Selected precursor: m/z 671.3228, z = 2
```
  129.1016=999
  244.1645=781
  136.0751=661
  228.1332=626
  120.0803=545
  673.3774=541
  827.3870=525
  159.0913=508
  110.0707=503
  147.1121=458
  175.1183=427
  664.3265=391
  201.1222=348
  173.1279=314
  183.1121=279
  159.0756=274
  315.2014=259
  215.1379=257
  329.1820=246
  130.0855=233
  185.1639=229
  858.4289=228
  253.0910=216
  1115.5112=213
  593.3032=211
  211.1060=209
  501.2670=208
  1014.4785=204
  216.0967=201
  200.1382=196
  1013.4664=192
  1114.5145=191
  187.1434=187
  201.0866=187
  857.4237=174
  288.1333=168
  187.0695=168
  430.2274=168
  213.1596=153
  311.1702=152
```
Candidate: LNTWYYADAPK (0.90)
Modifications: none
Formula: C64H88N14O18
Calculated monoisotopic mass: 1340.6401 Da
Precursor error: -6.7 ppm
Matched intensity: 63%
Measured neutral mass: 1340.631 Da
Peak assignments: {"129.1016": "y1-H2O", "130.0855": "y1-NH3", "136.0751": "Y immonium", "147.1121": "y1", "159.0756": "internal AD-CO", "159.0913": "W immonium", "187.0695": "internal AD", "200.1382": "a2", "211.1060": "b2-NH3", "216.0967": "internal NT", "228.1332": "b2", "244.1645": "y2", "288.1333": "internal TW", "311.1702": "b3-H2O", "315.2014": "y3", "329.1820": "b3", "430.2274": "y4", "501.2670": "y5", "664.3265": "y6", "827.3870": "y7", "1013.4664": "y8", "1014.4785": "y8 M+1", "1114.5145": "y9", "1115.5112": "y9 M+1"}

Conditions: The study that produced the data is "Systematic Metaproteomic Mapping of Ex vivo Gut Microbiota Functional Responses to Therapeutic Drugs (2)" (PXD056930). Conditions of this sample: organism: human gut metagenome; material: feces (ex vivo cultured gut microbiota). The digest was prepared with trypsin. Fragmentation was carried out by HCD, with Orbitrap Exploris 480 as the instrument.